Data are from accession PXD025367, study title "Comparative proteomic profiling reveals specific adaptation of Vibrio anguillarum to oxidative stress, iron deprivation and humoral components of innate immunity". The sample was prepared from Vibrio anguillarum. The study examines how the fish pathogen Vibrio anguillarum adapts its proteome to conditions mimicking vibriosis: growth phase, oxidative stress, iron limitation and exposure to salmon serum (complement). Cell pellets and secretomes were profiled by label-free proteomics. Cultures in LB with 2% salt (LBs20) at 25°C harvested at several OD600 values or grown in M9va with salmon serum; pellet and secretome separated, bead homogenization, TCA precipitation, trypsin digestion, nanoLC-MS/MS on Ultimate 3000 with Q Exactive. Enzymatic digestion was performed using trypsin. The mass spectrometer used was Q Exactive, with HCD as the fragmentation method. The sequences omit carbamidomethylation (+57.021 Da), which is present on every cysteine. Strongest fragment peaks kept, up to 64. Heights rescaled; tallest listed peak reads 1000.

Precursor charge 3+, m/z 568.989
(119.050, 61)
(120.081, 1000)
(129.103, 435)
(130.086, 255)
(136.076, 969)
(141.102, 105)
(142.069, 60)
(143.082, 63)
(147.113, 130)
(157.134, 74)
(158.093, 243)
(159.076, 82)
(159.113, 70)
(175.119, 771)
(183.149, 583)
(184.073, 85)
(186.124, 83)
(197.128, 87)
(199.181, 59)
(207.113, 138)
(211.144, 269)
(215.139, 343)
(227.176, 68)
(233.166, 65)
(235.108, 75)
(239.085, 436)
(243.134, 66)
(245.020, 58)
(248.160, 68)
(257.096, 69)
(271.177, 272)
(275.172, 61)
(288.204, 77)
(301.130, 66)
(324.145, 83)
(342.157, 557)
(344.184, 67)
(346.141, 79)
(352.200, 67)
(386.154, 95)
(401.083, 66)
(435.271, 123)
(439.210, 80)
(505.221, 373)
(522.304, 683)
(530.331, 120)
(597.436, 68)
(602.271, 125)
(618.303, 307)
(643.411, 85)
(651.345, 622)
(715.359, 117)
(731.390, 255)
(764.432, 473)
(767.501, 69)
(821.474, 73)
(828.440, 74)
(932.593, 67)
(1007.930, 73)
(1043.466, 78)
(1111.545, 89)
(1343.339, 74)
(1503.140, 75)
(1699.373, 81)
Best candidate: GFHYILPILESFLR
Est. probability: 99%
Runners-up: -
Formula: C84H125N19O19
Calculated mass: 1703.9399 Da
Matched intensity: 68%
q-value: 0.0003
Taxon: Vibrio anguillarum
Measured neutral mass: 1703.945 Da
Ion assignments: 175.119 y1, 288.204 y2, 435.271 y3, 522.304 y4, 651.345 y5, 764.432 y6, 342.157 b3, 505.221 b4, 618.303 b5, 731.390 b6, 828.440 b7, 158.093 y1-NH3, 271.177 y2-NH3, 324.145 b3-H2O, 183.149 internal LP-CO, 199.181 internal IL-CO, 207.113 internal SF-CO, 211.144 internal LP, 215.139 internal LE-CO, 227.176 internal IL, 235.108 internal SF, 243.134 internal LE, 301.130 internal HY, 120.081 Imm-F, 136.076 Imm-Y